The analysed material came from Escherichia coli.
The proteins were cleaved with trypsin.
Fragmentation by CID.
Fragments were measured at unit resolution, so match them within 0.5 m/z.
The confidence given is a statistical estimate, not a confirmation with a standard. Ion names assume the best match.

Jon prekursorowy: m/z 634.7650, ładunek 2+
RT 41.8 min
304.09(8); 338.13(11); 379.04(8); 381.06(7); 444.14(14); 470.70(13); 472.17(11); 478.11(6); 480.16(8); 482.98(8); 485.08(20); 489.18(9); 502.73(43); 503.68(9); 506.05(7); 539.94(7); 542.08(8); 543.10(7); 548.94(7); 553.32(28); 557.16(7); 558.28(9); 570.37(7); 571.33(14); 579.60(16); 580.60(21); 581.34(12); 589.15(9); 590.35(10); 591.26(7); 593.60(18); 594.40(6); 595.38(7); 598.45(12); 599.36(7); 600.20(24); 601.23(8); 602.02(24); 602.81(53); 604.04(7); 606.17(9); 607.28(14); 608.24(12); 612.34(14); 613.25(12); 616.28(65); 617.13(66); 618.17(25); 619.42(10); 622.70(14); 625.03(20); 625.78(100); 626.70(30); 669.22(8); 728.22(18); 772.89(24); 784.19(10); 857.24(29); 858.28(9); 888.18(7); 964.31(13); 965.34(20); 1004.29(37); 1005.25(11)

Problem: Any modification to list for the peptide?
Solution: Yes, the following: oxidation on M3.

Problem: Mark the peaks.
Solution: y2 +YR at 338.13; y3 +F at 485.08; y4 +D at 600.20; y5 +Q at 728.22; y6 +E at 857.24; y7 +M(+15.99) at 1004.29; y7(2+) at 502.73; y8(2+) +T at 553.32; b5 at 669.22; b6 +D at 784.19; p-H2O(2+) at 625.78; y4 isotope at 601.23; y6 isotope at 858.28; y7 isotope at 1005.25

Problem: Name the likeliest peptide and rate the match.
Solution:
#1 YTM(+15.99)EQDFYR [0.99]

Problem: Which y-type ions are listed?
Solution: y2, y3, y4, y5, y6, y7 and y8.

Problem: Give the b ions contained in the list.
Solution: b5 and b6.